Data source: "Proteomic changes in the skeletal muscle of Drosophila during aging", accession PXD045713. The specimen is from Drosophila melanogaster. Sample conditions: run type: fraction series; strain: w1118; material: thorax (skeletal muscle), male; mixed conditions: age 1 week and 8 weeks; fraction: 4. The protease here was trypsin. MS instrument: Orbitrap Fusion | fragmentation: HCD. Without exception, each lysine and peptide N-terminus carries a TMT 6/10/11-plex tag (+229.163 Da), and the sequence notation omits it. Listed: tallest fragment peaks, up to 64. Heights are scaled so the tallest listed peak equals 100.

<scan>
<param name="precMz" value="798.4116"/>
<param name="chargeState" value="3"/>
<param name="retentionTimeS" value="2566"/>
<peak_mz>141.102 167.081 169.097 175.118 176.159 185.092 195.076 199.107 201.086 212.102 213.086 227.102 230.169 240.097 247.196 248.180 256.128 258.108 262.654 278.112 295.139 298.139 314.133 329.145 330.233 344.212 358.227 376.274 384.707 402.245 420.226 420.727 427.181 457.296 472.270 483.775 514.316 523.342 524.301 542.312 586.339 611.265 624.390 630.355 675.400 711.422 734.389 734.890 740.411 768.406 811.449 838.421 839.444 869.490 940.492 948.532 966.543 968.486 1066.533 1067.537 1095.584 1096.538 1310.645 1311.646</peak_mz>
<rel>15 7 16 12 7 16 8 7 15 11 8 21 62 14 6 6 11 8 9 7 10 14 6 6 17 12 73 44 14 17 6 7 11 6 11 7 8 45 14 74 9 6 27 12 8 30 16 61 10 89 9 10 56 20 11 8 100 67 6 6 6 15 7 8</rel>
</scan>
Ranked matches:
1) QPSPEAEQTTEPASSTFK - almost certain
Cleavages seen: 13 of 17
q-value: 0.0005
From protein: Elongator complex protein 5 (Elp5, Q24050)
Protein's organism: Drosophila melanogaster
Measured neutral mass: 2392.213 Da
Order not shown by the fragments: P2-S3, P4-E5, A13-S14
Fragment annotation:
141.102: internal-PA-28
167.081: internal-PS-18
169.097: internal-PA
185.092: internal-PS
199.107: internal-PE-28
201.086: internal-EA
227.102: internal-PE
230.169: whole tag
240.097: internal-EQ-18
256.128: internal-PAS
258.108: internal-EQ
298.139: internal-PEA
314.133: internal-SPE
329.145: internal-AEQ
330.233: a1
358.227: b1
376.274: y1
427.181: internal-PEAE
483.775: y7^2+
514.316: a3
523.342: y2
524.301: b3-18
542.312: b3
611.265: internal-PSPEAE
624.390: y3
711.422: y4
740.411: a5
768.406: b5
811.449: a6
839.444: b6
869.490: y6
940.492: a7
948.532: y7-18
966.543: y7
968.486: b7
1095.584: y8
1096.538: b8